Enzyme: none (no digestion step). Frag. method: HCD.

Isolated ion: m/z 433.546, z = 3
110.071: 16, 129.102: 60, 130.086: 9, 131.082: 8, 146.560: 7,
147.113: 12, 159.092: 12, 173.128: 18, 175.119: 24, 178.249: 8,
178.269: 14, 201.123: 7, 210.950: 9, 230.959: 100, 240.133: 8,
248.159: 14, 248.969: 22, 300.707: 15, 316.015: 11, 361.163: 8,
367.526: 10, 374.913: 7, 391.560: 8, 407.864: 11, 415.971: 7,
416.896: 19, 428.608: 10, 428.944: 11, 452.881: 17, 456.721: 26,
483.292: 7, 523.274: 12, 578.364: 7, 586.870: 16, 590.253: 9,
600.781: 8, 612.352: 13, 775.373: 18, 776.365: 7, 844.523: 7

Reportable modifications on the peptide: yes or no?
No reportable modification.

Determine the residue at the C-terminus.
Arginine (R)

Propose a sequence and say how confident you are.
VTWHGKGNEDR - 99%

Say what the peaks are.
y8(2+) = 456.72; y1 = 175.12; a2 = 173.13; y7 = 775.37; imm(H) = 110.07; imm(W) = 159.09; y5 = 590.25; b2 = 201.12

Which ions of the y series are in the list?
y1, y5, y7 and y8.

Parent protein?
Menin (MEN1, O00255), residues 196 to 206.

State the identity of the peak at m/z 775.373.
The ion y7 gives the peak at m/z 775.373; it corresponds to the last 7 residues (GKGNEDR), charge 1+.